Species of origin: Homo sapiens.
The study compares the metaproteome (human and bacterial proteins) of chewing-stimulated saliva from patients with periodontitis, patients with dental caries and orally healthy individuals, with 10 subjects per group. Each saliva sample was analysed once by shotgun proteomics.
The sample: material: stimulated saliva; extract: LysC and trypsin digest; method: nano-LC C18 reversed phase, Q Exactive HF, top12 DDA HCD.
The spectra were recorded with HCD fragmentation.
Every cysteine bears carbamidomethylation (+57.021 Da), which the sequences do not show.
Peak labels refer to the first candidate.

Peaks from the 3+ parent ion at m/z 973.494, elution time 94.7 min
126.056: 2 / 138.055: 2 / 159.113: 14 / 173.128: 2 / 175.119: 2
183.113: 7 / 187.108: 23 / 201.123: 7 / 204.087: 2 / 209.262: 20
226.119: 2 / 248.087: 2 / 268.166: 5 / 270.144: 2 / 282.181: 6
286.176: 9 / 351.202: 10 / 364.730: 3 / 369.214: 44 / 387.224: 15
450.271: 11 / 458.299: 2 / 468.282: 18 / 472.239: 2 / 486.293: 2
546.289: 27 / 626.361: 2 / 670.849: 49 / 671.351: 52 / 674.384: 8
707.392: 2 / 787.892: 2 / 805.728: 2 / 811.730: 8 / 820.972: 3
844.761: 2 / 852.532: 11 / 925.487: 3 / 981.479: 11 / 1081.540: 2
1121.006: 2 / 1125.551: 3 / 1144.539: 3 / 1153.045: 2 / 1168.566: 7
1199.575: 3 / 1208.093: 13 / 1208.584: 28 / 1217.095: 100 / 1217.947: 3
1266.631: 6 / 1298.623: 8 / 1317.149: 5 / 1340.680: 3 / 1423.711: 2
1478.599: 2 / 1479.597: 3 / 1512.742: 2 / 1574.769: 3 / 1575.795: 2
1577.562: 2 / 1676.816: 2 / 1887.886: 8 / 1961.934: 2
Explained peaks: 159.113: a2; 173.128: VT-CO internal; 183.113: VT-H2O internal; 187.108: b2; 201.123: VT internal; 268.166: b3-H2O; 286.176: b3; 369.214: b4-H2O; 387.224: b4; 458.299: a5; 468.282: b5-H2O; 472.239: PSSSL internal; 486.293: b5; 546.289: y5; 674.384: y6; 787.892: y13 2+; 925.487: y8; 981.479: y17 2+; 1081.540: y19 2+; 1168.566: y21 2+; 1208.093: y22-H2O 2+; 1208.584: y22-NH3 2+; 1217.095: y22 2+; 1266.631: y23 2+; 1298.623: y11; 1317.149: y24 2+; 1574.769: y13; 1961.934: y17
Candidate peptides: {"SVVTVPSSSLGTQTYICNVNHKPSNTK": "90%"}
Modifications: only the fixed ones
Explained intensity: 62%
Bonds covered: 12 of 26
Precursor neutral mass: 2917.460 Da